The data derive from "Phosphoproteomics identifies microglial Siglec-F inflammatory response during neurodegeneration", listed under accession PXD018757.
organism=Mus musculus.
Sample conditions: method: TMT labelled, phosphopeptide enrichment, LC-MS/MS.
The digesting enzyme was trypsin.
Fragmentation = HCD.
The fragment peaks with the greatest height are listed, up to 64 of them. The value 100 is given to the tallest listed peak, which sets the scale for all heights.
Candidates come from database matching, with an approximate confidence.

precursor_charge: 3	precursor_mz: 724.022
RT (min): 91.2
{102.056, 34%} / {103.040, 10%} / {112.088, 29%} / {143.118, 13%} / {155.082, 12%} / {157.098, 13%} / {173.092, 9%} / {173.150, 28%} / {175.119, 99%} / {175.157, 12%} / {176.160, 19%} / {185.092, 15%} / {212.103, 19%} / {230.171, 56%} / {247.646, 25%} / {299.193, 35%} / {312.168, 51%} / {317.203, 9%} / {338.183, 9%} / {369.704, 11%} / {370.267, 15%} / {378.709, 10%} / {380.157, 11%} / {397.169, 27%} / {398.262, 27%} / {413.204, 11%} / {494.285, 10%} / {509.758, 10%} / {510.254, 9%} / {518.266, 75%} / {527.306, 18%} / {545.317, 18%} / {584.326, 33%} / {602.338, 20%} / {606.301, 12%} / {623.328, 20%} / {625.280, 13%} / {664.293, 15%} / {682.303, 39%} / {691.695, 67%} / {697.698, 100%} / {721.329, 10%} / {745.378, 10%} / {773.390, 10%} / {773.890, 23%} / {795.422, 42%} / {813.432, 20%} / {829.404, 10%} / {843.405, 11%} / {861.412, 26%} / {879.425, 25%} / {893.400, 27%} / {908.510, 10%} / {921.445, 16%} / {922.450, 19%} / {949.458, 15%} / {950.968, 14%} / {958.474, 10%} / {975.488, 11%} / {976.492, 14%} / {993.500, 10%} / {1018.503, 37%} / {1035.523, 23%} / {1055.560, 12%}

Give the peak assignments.
175.119	y1
494.285	y3
247.646	y3²⁺
623.328	y4
312.168	y4²⁺
1035.523	y8
518.266	y8²⁺
773.390	y14²⁺
397.169	b1
625.280	b3
682.303	b4
893.400	b7
606.301	y4-NH3
721.329	y5-NH3
921.445	y7-NH3
1018.503	y8-NH3
509.758	y8-NH3²⁺
829.404	y15-NH3²⁺
398.262	b2-H3PO4
527.306	b3-H3PO4
584.326	b4-H3PO4
664.293	b4-H2O
795.422	b7-H3PO4
908.510	b8-H3PO4
155.082	int GP
157.098	int PS-CO
185.092	int PS
212.103	int GPG
413.204	int PSLD
102.056	Imm-E
112.088	Imm-R-NH3
230.171	whole tag

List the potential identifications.
#1 [TMT6plex]-S[Phospho]VEGPGGLEPSLDEYRR (confident)

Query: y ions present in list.
y1, y3, y4, y8 and y14.

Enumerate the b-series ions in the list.
b1, b3, b4 and b7.

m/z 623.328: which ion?
For m/z 623.328, the assignment is y4: the last 4 residues (EYRR), charge 1+.

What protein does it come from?
Protein FAM171A2 (Fam171a2, A2A699), residues 445 to 461.